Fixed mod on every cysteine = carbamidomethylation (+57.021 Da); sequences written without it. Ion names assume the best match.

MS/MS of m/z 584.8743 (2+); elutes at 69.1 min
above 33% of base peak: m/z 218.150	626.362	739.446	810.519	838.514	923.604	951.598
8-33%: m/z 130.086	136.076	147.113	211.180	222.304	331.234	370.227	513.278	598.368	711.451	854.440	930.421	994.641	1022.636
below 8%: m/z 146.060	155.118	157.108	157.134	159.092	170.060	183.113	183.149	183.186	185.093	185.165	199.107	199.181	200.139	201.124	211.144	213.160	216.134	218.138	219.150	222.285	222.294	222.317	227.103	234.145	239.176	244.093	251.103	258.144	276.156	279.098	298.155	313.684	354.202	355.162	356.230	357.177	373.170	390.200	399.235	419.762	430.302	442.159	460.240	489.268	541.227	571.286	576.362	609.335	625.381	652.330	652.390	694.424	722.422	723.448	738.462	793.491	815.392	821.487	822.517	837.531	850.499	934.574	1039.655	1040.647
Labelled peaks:
147.113,y1
218.150,y2
331.234,y3
430.302,y4
399.235,b3
513.278,b4
626.362,b5
313.684,b5++
739.446,b6
370.227,b6++
838.514,b7
419.762,b7++
951.598,b8
1022.636,b9
130.086,y1-NH3
200.139,y2-H2O
201.124,y2-NH3
609.335,b5-NH3
722.422,b6-NH3
821.487,b7-NH3
934.574,b8-NH3
598.368,a5
711.451,a6
810.519,a7
923.604,a8
994.641,a9
576.362,prec-NH3++
185.165,IV-CO internal
213.160,IV internal
244.093,EN internal
357.177,LEN internal
Putative peptide: RLENLIVLAK
Confidence in the match: very strong, 99%
Elemental formula: C53H97N15O14; Monoisotopic mass: 1167.7339 Da; Share of listed intensity explained: 79%; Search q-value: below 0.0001; Protein's organism: Cajanus cajan; Stretches of unproven order: R1-E3

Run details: This one is from Cajanus cajan. Conditions of this sample: material: leaf. Digestion: trypsin. The spectra were recorded on Q Exactive HF.